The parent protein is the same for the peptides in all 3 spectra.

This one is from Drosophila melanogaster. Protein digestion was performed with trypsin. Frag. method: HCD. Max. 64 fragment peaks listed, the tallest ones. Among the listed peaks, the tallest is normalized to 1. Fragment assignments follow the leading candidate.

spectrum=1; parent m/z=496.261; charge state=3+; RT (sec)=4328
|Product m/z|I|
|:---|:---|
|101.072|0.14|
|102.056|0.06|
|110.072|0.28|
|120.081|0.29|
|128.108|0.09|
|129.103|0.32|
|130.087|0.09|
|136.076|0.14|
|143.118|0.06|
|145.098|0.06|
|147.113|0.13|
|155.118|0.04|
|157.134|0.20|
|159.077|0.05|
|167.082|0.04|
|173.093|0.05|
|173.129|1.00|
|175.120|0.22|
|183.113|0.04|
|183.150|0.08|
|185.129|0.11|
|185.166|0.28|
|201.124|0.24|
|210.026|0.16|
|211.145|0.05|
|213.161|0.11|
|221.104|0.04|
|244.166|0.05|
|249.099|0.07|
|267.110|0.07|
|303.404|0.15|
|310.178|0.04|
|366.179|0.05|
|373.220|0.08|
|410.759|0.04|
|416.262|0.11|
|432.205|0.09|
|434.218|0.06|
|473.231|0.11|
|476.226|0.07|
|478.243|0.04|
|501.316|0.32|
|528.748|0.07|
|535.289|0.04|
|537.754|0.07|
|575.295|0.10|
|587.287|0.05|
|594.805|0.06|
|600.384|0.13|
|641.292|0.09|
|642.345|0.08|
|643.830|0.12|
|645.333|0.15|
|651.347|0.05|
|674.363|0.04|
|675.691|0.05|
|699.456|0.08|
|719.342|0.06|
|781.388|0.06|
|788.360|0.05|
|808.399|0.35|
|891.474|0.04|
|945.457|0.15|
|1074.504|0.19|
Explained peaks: 101.072 immonium Q, 102.056 immonium E, 110.072 immonium H, 136.076 immonium Y, 173.129 a2, 175.120 y1, 183.113 b2-H2O, 185.166 VI-CO internal, 201.124 b2, 213.161 VI internal, 249.099 EH-H2O internal, 267.110 EH internal, 366.179 VEH internal, 416.262 y3, 473.231 y7²⁺, 528.748 y8-H2O²⁺, 537.754 y8²⁺, 587.287 y9²⁺, 643.830 y10²⁺, 645.333 y5, 808.399 y6, 945.457 y7, 1074.504 y8
Matches:
* TVIVEHYNDQLR, probability 0.99

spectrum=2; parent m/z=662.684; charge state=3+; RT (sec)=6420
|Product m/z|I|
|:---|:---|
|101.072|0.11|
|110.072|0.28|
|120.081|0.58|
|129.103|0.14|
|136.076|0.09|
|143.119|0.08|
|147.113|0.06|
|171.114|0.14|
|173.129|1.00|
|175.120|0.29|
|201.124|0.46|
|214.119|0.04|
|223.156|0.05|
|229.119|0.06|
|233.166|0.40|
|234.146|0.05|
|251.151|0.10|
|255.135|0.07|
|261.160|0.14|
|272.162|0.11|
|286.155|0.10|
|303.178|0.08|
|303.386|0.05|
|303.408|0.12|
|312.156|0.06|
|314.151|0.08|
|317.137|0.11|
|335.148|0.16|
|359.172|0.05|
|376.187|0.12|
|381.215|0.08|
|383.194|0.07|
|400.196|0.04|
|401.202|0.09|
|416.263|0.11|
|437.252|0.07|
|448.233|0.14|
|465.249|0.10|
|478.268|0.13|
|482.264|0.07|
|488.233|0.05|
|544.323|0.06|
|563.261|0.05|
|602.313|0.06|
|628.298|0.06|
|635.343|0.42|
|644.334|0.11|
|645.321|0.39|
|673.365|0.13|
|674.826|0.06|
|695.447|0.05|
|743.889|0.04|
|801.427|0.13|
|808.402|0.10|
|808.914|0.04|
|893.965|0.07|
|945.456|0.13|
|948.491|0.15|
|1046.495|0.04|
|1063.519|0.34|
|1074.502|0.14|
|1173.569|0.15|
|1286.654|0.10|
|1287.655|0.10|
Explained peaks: 101.072 immonium Q, 110.072 immonium H, 136.076 immonium Y, 173.129 a2, 175.120 y1, 201.124 b2, 272.162 b3, 401.202 AVET internal, 416.263 y3, 482.264 b5-H2O, 743.889 y12²⁺, 808.402 y6, 945.456 y7, 1074.502 y8, 1173.569 y9, 1286.654 y10, 1287.655 y10 iso1
Matches:
* TVAVETVIVEHYNDQLR, probability 0.98

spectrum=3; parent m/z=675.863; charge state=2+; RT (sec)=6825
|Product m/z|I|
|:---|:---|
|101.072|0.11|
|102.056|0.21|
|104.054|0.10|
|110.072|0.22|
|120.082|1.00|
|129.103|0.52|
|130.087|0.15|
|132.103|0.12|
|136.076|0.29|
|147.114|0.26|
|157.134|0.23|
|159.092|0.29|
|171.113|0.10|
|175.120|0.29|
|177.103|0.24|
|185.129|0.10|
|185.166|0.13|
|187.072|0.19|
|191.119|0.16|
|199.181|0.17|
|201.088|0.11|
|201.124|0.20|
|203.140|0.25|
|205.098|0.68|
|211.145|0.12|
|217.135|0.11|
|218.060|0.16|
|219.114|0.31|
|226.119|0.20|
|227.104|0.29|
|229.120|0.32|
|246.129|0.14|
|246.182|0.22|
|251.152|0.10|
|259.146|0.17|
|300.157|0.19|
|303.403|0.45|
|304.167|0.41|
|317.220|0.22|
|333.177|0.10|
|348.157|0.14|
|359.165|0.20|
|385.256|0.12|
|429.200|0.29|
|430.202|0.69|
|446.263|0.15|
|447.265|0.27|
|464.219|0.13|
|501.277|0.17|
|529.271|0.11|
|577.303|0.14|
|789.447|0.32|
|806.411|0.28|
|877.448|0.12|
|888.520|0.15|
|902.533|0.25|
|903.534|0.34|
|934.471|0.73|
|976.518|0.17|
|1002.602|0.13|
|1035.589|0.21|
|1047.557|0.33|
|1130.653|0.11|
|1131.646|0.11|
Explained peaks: 102.056 immonium E, 104.054 immonium M, 120.082 immonium F, 129.103 y1-H2O, 130.087 y1-NH3, 147.114 y1, 177.103 a2, 205.098 b2, 304.167 b3, 333.177 y3, 464.219 y4, 577.303 y5, 806.411 y8, 877.448 y9, 934.471 y10, 1047.557 y11
Matches:
* GFVLGAGTALMGEK, probability 0.99

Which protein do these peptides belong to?
5-demethoxyubiquinone hydroxylase, mitochondrial (Coq7, Q9W3W4).

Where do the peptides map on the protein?
GFVLGAGTALMGEK (122-135), TVAVETVIVEHYNDQLR (141-157), TVIVEHYNDQLR (146-157).

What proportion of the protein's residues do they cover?
31 of 219 residues covered (14%).